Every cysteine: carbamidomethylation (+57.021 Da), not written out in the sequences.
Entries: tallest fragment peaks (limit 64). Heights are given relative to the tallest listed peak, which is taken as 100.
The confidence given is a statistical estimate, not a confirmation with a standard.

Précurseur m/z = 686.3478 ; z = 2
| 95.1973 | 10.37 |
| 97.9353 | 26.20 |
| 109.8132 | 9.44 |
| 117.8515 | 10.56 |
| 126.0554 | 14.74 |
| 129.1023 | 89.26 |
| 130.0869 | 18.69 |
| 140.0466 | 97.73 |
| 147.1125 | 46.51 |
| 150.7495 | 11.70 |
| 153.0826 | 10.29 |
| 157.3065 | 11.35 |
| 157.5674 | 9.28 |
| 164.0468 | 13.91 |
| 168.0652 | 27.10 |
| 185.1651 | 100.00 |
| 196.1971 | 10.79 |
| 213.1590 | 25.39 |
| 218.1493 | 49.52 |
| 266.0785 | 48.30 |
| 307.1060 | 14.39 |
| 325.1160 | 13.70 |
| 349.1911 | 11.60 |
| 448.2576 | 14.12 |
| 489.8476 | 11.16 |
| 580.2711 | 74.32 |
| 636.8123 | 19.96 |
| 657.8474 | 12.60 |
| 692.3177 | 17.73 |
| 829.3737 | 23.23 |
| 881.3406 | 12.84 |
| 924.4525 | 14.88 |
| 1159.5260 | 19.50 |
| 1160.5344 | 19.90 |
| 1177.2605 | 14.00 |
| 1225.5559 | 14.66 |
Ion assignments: 185.1651 a2, 129.1023 y1-H2O, 580.2711 y10++, 218.1493 y2, 147.1125 y1, 213.1590 b2, 829.3737 y7, 636.8123 y11++, 1160.5344 y10 isotope, 1159.5260 y10, 130.0869 y1-NH3, 692.3177 y6, 924.4525 b8, 448.2576 y4, 349.1911 y3
Top candidate: VISDKHEDVMAK [near certain, 99%]
Modified residues: none
Chemical formula: C58H98N16O20S
Precursor error: -3.9 ppm
Measured neutral mass: 1370.681 Da
Order not shown by the fragments: S3-K5, E7-D8

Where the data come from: Organism of origin: Nematostella vectensis. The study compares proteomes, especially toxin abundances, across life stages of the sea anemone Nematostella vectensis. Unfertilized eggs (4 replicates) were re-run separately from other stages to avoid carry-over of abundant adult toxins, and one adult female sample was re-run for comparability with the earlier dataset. Cleaved with trypsin. How were the spectra acquired? On Q Exactive, using HCD.